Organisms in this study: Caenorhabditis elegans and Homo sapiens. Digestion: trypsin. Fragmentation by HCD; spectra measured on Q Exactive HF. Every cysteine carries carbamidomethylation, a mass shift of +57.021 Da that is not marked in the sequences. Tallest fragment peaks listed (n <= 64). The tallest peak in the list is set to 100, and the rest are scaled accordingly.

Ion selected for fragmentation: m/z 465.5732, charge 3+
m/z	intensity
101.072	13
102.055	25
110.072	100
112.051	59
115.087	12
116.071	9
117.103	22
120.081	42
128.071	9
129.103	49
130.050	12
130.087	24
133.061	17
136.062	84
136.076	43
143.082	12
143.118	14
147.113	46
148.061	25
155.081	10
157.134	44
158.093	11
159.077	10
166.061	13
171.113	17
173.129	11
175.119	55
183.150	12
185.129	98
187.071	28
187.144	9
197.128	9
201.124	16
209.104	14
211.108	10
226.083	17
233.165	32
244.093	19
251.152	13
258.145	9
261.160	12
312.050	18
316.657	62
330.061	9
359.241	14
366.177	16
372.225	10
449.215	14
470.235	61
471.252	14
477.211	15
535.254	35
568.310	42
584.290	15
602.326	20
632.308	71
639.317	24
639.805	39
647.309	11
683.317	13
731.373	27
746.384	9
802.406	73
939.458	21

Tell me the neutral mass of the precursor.
In daltons, 1393.698, from (m/z − 1.00728) × 3.

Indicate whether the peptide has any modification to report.
No modifications to list.

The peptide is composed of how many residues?
12 residues long.

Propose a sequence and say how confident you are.
VQDLHAENEALR [near certain, 99%]

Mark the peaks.
* 101.072 = imm Q
* 102.055 = imm E
* 110.072 = imm H
* 158.093 = y1-NH3
* 175.119 = y1
* 211.108 = b2-NH3
* 359.241 = y3
* 366.177 = int(DLH)
* 470.235 = y8++
* 471.252 = y4-NH3
* 584.290 = y10++
* 602.326 = y5
* 639.317 = y11-H2O++
* 639.805 = y11-NH3++
* 647.309 = b6-NH3
* 731.373 = y6
* 802.406 = y7
* 939.458 = y8

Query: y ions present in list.
y1, y3, y5, y6, y7, y8 and y10.

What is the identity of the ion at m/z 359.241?
The ion at m/z 359.241 is y3, corresponding to the last 3 residues (ALR), charge 1+.

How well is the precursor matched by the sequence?
The calculated m/z comes out at 465.5723, for an error of +2.0 ppm.